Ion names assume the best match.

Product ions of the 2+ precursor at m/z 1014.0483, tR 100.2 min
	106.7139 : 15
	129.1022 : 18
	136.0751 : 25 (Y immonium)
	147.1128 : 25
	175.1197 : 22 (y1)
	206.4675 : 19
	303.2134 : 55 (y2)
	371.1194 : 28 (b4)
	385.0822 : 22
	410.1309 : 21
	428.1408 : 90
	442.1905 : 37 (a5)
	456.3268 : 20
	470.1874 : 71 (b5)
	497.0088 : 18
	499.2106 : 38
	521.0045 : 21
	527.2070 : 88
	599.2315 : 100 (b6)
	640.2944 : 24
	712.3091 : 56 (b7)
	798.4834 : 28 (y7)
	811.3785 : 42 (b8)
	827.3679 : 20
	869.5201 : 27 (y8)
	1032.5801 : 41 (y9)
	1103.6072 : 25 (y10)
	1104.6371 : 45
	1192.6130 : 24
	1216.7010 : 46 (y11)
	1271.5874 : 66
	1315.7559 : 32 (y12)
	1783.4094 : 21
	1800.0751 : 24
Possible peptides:
1. [Gln->pyro-Glu]-QSGDVELVLAYAAPVLDKR (almost certain)
Mods: cyclisation to pyroglutamate on the N-terminus; Molecular formula: C91H147N23O29; Monoisotopic mass: 2026.0735 Da; Precursor error: +4.2 ppm; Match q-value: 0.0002

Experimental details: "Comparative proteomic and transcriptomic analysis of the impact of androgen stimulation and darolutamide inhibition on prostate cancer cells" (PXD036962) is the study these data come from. Biological source: Homo sapiens. Sample conditions: strain: VCaP; material: prostate cancer cell line. Digested with trypsin. Spectra were recorded on Q Exactive Plus using HCD fragmentation.